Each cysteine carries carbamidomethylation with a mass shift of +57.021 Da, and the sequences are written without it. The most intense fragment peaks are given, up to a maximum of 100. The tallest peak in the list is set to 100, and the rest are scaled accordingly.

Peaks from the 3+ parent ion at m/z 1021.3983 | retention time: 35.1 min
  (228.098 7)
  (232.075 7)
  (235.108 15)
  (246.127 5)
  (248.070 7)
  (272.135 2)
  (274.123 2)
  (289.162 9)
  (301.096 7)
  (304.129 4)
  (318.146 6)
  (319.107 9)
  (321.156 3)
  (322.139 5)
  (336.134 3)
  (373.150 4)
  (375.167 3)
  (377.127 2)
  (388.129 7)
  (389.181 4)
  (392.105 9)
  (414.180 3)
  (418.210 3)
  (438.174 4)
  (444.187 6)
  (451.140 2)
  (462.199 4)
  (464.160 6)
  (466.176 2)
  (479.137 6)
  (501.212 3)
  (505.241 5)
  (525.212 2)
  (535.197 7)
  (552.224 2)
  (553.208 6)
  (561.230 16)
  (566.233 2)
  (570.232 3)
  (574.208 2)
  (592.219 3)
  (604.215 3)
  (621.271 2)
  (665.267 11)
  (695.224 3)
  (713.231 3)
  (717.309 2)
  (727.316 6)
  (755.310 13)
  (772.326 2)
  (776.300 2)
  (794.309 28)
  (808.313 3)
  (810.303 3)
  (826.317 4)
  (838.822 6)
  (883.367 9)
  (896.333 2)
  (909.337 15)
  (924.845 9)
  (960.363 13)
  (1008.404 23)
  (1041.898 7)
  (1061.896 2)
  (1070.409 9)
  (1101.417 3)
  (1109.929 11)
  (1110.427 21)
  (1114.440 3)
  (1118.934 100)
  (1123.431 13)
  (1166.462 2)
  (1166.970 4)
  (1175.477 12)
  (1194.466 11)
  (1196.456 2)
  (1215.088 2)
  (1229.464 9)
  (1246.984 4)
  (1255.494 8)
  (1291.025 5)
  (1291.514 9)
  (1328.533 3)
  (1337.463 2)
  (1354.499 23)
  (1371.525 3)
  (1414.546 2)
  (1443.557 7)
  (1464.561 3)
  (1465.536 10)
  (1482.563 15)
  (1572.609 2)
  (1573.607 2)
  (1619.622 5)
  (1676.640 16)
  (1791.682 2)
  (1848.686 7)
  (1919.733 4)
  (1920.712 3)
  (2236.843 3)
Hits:
  SFSCACLPGYAGDGHQCADVDECSENR, probability 99%
Molecular formula: C121H180N38O48S4
Monoisotopic mass: 3061.1695 Da
Precursor mass error: +1.2 ppm
Cleavages seen: 24 of 26
Precursor neutral mass: 3061.173 Da
Fragment assignments: y20++ 1118.934, y6 794.309, y8 1008.404, y11 1354.499, y20-NH3++ 1110.427, int PGYAGD 561.230, y14 1676.640, y7 909.337, y12 1482.563, b2 235.108, y17++ 960.363, y9 1123.431, y21++ 1175.477, y10 1194.466, y20-H2O++ 1109.929, y5 665.267, y12-NH3 1465.536, y2 289.162, y16++ 924.845, int CAC 392.105, y19++ 1070.409, int SCA 319.107, y22++ 1255.494, y16 1848.686, b5-H2O 535.197, int SC 248.070, int CA 232.075, y18++ 1041.898, b14 1443.557, int SCA-H2O 301.096, int SCAC 479.137, y14++ 838.822, int PGY 318.146, b5 553.208, b4-H2O 464.160, y23++ 1291.025, b3 322.139, y13 1619.622, int CL-CO 246.127, y4 505.241, b3-H2O 304.129, y21-NH3++ 1166.970, y22-NH3++ 1246.984, b7 826.317, y17 1919.733, int PGYA 389.181, int DGHQ 438.174, b6-H2O 695.224, b6 713.231, y20 2236.843, y12-H2O 1464.561, y13++ 810.303, y3 418.210, b7-H2O 808.313, int CL 274.123, int FSCA 466.176, y25++ 1414.546, y19-NH3++ 1061.896, y21-H2O++ 1166.462, y11-NH3 1337.463, y2-NH3 272.135, y15 1791.682, a5 525.212, y15++ 896.333, y6-H2O 776.300

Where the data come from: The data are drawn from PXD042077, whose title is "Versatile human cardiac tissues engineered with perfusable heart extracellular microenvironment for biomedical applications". Sample from Sus scrofa domesticus. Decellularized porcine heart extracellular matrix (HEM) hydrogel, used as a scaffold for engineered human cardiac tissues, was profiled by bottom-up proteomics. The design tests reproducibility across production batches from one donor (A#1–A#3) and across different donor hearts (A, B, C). The sample: material: decellularized heart extracellular matrix hydrogel. Digested with trypsin. These are HCD spectra acquired on Q Exactive HF.